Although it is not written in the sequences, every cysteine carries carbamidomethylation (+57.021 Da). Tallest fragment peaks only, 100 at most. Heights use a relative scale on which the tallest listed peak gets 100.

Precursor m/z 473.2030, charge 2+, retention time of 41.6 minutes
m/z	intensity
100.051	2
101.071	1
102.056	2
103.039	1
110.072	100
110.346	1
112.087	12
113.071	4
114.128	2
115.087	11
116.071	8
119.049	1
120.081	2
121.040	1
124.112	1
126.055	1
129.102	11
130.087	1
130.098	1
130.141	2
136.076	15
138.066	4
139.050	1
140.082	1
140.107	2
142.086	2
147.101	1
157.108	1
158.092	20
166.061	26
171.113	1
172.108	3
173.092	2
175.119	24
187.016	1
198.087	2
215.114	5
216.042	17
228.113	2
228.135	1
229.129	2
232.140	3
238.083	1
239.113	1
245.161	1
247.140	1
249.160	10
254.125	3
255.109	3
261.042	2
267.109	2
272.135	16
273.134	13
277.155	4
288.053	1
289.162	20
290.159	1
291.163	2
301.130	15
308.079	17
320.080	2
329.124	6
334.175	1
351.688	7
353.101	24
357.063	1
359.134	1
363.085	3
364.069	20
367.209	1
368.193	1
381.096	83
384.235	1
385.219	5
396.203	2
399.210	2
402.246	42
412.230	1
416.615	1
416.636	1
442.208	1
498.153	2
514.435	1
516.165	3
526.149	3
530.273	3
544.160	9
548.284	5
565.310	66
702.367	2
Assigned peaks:
175.119 → y1+ +R
232.140 → y2+ +G
289.162 → y3+ +G
402.246 → y4+ +L
565.310 → y5+ +Y
702.367 → y6+ +H
351.688 → y6++
381.096 → b2+ +Y[Phospho]H
544.160 → b3+ +Y
329.124 → b4++ +L
157.108 → y1-H2O+
158.092 → y1-NH3+
215.114 → y2-NH3+
272.135 → y3-NH3+
384.235 → y4-H2O+
385.219 → y4-NH3+
548.284 → y5-NH3+
363.085 → b2-H2O+
526.149 → b3-H2O+
216.042 → a1+
353.101 → a2+
516.165 → a3+
171.113 → int LG
228.135 → int LGG
249.160 → int YL-CO
273.134 → int HY-CO
277.155 → int YL
301.130 → int HY
334.175 → int YLG
110.072 → H immonium
112.087 → R-NH3 immonium
136.076 → Y immonium
Interpretation: Y[Phospho]HYLGGR
Conf.: 99%
Calculated mass: 944.3906 Da; Error: +0.9 ppm; Bond coverage: 6 of 6; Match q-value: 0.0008; From protein: NAD(P)H-hydrate epimerase (Naxe, Q8K4Z3); Organism: Mus musculus; Observed mass: 944.391 Da

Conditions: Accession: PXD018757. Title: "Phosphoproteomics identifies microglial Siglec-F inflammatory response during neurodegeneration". In terms of species, the sample is from Mus musculus. Conditions of this sample: method: TMT labelled, phosphopeptide enrichment, LC-MS/MS; extract: phosphotyrosine enrichment. The enzyme used for digestion was trypsin. MS/MS fragmentation: HCD.